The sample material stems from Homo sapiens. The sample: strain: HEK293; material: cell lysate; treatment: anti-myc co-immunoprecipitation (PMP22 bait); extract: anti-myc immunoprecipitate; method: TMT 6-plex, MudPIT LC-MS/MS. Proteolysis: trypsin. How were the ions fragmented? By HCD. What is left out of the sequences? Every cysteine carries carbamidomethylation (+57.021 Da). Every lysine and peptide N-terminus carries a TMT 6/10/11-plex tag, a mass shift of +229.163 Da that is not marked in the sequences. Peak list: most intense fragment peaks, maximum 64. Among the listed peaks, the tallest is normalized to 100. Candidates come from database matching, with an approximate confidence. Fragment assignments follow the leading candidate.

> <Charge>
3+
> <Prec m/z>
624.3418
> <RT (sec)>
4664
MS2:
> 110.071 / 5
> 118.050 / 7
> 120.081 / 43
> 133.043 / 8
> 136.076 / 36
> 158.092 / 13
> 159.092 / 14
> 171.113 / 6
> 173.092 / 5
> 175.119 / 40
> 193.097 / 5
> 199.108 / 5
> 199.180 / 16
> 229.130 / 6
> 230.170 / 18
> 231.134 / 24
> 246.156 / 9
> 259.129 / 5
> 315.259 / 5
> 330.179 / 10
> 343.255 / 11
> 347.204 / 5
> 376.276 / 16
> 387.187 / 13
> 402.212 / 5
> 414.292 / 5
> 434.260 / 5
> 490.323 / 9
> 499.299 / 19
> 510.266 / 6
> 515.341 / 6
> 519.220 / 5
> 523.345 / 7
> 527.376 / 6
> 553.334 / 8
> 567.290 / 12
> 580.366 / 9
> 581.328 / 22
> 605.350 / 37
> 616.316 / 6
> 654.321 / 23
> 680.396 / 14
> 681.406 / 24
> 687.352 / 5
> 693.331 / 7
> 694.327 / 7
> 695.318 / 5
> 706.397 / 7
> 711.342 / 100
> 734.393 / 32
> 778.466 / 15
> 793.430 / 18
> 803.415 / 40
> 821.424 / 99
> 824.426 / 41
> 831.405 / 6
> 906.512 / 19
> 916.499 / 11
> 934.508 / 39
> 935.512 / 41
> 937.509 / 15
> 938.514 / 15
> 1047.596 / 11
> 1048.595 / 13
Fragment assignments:
- imm(F), 120.081
- imm(Y), 136.076
- y1-NH3, 158.092
- int(IG), 171.113
- int(TA), 173.092
- y1, 175.119
- y2-NH3, 229.130
- intact tag, 230.170
- y2, 246.156
- a1, 315.259
- y3-NH3, 330.179
- b1, 343.255
- y3, 347.204
- b2, 490.323
- y4, 510.266
- y5, 567.290
- b3, 605.350
- y6, 654.321
- y7-H2O, 693.331
- a4, 706.397
- y7, 711.342
- b4, 734.393
- a5, 793.430
- b5-H2O, 803.415
- b5, 821.424
- y8, 824.426
- a6, 906.512
- b6-H2O, 916.499
- b6, 934.508
- b6 M+1, 935.512
- y9, 937.509
- y9 M+1, 938.514
- b7, 1047.596
- b7 M+1, 1048.595
Potential peptides:
* LFDESILIGSGYTAR - near certain, 99%
PTMs: only the fixed ones
Elemental formula: C82[13C]4H136N19[15N]O26
Mass error: -0.2 ppm
Bonds covered: 14 of 14
Protein's organism: Homo sapiens
Observed mass: 1870.004 Da
Order not fixed by the main ion series: none